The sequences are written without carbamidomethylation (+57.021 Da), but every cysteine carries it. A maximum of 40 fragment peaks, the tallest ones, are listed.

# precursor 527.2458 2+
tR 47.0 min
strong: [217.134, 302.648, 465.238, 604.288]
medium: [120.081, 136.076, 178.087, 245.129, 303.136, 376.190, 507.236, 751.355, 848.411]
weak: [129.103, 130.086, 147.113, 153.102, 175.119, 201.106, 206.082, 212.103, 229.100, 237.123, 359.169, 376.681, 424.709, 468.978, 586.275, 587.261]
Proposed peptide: [Acetyl]-YPFPMSNR
Confidence in the match: 99%
Monoisotopic mass: 1052.4750 Da
Mass error: +2.0 ppm
Intensity explained: 87%
From protein: Phosphatidylcholine transfer protein (PCTP, Q9UKL6)
Ions assigned: y1 +R at 175.119; y3 +SN at 376.190; y4 +M at 507.236; y5 +P at 604.288; y5^2 at 302.648; y6 +F at 751.355; y7 +P at 848.411; y7^2 at 424.709; b1 +[Acetyl]-Y at 206.082; b2 +P at 303.136; y3-NH3 at 359.169; y5-H2O at 586.275; y5-NH3 at 587.261; a1 at 178.087; int(PM-CO) at 201.106; int(PF-CO) at 217.134; int(PM) at 229.100; int(PF) at 245.129; Imm-F at 120.081; Imm-Y at 136.076

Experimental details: Taxon: Homo sapiens. Protease for the digest: trypsin. Spectra were acquired by HCD fragmentation.